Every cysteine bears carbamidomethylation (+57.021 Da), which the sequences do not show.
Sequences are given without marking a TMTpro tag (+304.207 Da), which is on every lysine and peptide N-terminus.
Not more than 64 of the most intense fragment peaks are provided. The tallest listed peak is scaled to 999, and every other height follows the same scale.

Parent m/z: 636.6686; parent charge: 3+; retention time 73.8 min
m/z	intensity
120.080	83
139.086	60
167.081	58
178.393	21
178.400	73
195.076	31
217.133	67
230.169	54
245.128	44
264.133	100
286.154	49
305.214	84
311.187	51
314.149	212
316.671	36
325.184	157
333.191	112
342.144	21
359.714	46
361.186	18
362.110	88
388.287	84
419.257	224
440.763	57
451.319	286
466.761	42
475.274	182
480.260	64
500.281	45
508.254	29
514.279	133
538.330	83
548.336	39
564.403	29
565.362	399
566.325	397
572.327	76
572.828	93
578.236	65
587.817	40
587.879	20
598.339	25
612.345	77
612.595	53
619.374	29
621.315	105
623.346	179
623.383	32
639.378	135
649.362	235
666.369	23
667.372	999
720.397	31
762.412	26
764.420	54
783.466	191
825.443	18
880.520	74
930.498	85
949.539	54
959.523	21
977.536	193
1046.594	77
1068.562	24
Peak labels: 451.32 is y1 +K; 565.36 is y2 +N; 783.47 is y4 +FA; 880.52 is y5 +P; 440.76 is y5²⁺; 621.32 is y8²⁺ +PPS(ph); 419.26 is b1 +N; 566.33 is b2 +F; 667.37 is b3 +T; 764.42 is b4 +P; 548.34 is y2-NH3; 619.37 is y3-NH3; 949.54 is y6-H3PO4; 475.27 is y6-H3PO4²⁺; 1046.59 is y7-H3PO4; 572.33 is y8-H3PO4²⁺; 649.36 is b3-H2O; 930.50 is b6-H3PO4; 538.33 is a2; 639.38 is a3; 217.13 is int(PF-CO); 245.13 is int(PF); 362.11 is int(PPS(ph)); 120.08 is immonium F; 305.21 is whole tag; 572.83 is y8-H3PO4²⁺ M+1
Interpretation: NFTPPS(ph)PFANK
Posterior probability: 99%
Modifications: phosphorylation on S6 | Backbone bonds with an ion: 8 of 10 | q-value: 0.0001 | Protein: Ubinuclein-1 (UBN1, Q9NPG3) | Protein positions: 816-826 | Organism: Homo sapiens | Measured neutral mass: 1906.984 Da | Stretches of unproven order: P5-S6, F8-A9

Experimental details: Species of origin: Homo sapiens. Sample conditions: extract: phosphopeptide enrichment (Fe-NTA). Peptides were generated by digestion with trypsin. MS2 spectra: HCD, acquired on Orbitrap Fusion Lumos.